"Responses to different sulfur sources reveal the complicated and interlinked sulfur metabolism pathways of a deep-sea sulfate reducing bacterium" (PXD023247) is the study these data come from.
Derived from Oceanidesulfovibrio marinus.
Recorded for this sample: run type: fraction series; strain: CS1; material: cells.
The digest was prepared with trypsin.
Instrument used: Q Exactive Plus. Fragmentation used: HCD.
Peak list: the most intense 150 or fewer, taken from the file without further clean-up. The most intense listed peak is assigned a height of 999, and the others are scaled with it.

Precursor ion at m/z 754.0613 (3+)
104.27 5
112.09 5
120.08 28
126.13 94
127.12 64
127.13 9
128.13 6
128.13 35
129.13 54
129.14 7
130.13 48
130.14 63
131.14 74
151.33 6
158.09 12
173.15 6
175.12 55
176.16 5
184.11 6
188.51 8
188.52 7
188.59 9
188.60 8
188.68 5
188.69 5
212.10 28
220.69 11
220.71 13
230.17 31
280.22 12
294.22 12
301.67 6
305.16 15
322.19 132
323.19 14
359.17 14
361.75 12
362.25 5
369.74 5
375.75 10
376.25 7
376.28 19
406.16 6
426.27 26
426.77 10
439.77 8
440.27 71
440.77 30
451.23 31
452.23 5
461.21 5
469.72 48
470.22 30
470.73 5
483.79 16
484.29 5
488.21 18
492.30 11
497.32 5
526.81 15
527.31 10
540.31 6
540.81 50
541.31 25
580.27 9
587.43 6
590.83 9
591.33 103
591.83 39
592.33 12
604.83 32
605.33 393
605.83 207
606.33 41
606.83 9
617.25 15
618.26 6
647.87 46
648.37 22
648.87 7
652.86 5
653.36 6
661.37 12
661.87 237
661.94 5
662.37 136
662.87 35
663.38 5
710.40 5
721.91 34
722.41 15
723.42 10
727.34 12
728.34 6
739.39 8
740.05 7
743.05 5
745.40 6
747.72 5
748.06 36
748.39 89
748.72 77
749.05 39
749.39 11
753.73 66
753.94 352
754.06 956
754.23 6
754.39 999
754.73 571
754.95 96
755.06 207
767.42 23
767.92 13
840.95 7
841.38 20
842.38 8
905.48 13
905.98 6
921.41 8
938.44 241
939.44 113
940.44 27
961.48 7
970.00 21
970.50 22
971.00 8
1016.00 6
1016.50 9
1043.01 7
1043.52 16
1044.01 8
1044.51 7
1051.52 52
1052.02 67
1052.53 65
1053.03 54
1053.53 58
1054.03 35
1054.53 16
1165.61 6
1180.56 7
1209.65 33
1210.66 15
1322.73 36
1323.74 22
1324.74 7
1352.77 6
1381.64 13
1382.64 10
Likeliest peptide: (tmt)-K(tmt)YESNEIPNFEEFR - near certain, 99%
Error: +1.9 ppm | Bond coverage: 13 of 13 | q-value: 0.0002 | From protein: Histidine kinase-, DNA gyrase B-, and HSP90-like ATPase (E8L03_11390, A0ABX6NH80) | Organism: Oceanidesulfovibrio marinus | Residues whose order the peaks leave open: none
Peak annotations:
112.09  R-NH3 immonium
120.08  F immonium
126.13  reporter
127.12  reporter
127.13  reporter
128.13  reporter
128.13  reporter
129.13  reporter
129.14  reporter
130.13  reporter
130.14  reporter
131.14  reporter
158.09  y(1)-NH3
175.12  y(1)
184.11  internal-PN-CO
212.10  internal-PN
230.17  intact tag
294.22  b(1)(2+)
305.16  y(2)-NH3
322.19  y(2)
323.19  y(2) M+1
359.17  internal-PNF
375.75  b(2)(2+)
376.25  b(2)(2+) M+1
406.16  internal-FEE
440.27  b(3)(2+)
440.77  b(3)(2+) M+1
451.23  y(3)
452.23  y(3) M+1
461.21  y(7)-NH3(2+)
469.72  y(7)(2+)
470.22  y(7)(2+) M+1
470.73  y(7)(2+) M+2
483.79  b(4)(2+)
484.29  b(4)(2+) M+1
488.21  internal-PNFE
540.81  b(5)(2+)
541.31  b(5)(2+) M+1
580.27  y(4)
587.43  b(1)
605.33  b(6)(2+)
605.83  b(6)(2+) M+1
606.33  b(6)(2+) M+2
606.83  b(6)(2+) M+3
617.25  internal-PNFEE
618.26  internal-PNFEE M+1
653.36  b(7)-NH3(2+)
661.87  b(7)(2+)
662.37  b(7)(2+) M+1
662.87  b(7)(2+) M+2
663.38  b(7)(2+) M+3
710.40  b(8)(2+)
727.34  y(5)
728.34  y(5) M+1
748.06  p-H2O(3+)
748.39  p-NH3(3+)
748.72  p-NH3(3+) M+1
749.05  p-NH3(3+) M+2
749.39  p-NH3(3+) M+3
754.06  p(3+)
754.39  p(3+) M+1
754.73  p(3+) M+2
755.06  p(3+) M+3
767.42  b(9)(2+)
767.92  b(9)(2+) M+1
840.95  b(10)(2+)
841.38  y(6)
842.38  y(6) M+1
905.48  b(11)(2+)
905.98  b(11)(2+) M+1
921.41  y(7)-NH3
938.44  y(7)
939.44  y(7) M+1
940.44  y(7) M+2
961.48  b(12)-NH3(2+)
970.00  b(12)(2+)
970.50  b(12)(2+) M+1
971.00  b(12)(2+) M+2
1043.52  b(13)(2+)
1051.52  y(8)
1052.53  y(8) M+1
1053.53  y(8) M+2
1054.53  y(8) M+3
1180.56  y(9)
1209.65  b(6)
1210.66  b(6) M+1
1322.73  b(7)
1323.74  b(7) M+1
1324.74  b(7) M+2
1381.64  y(11)
1382.64  y(11) M+1